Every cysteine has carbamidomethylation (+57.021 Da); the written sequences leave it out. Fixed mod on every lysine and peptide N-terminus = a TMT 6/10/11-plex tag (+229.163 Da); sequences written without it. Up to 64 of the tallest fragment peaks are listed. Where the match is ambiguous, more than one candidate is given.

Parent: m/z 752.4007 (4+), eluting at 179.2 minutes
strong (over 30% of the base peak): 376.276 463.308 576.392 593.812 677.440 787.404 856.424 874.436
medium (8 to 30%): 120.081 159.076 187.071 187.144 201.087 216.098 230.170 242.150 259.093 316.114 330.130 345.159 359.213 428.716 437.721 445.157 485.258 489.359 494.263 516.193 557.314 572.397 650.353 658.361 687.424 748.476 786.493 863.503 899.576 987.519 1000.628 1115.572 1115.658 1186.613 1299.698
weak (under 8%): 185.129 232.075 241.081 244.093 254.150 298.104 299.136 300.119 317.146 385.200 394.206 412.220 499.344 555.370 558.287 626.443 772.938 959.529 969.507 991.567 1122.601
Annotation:
159.076,internal DA-CO
185.129,internal AL
187.071,internal DA
216.098,internal QD-CO
230.170,intact tag
232.075,internal CA
242.150,internal LQ
244.093,internal QD
345.159,internal ALC
359.213,b1
376.276,y1
463.308,y2
557.314,b3
576.392,y3
658.361,b4
677.440,y4
748.476,y5
787.404,b5
856.424,b6-H2O
863.503,y6
874.436,b6
959.529,a7
969.507,b7-H2O
987.519,b7
991.567,y7
1115.572,b8
1122.601,y8
1186.613,b9
1299.698,b10
Assignment: EPTTESLQALCALGLAMQDATLSK, 99%
Chemical formula: C123[13C]8H222N30[15N]2O43S2 | Theoretical neutral mass: 3005.5819 Da | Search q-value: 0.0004 | Source protein: Superkiller complex protein 3 (SKIC3, Q6PGP7) | Protein positions: 1119-1142 | Species: Homo sapiens | Residues the ladder does not order: P2-T3, C11-A16

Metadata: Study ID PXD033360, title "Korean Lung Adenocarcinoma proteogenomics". Taxonomy: Homo sapiens. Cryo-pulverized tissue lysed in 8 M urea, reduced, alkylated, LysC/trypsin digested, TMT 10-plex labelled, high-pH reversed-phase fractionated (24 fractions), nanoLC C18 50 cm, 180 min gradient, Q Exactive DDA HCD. Recorded for this sample: material: lung tissue; clinical group: never-smoker lung adenocarcinoma without EGFR or ALK alteration; extract: tryptic peptides, high-pH reversed-phase fraction, global proteome; fraction: 6. Protein digestion was performed with trypsin. MS2 spectra: HCD, acquired on Q Exactive.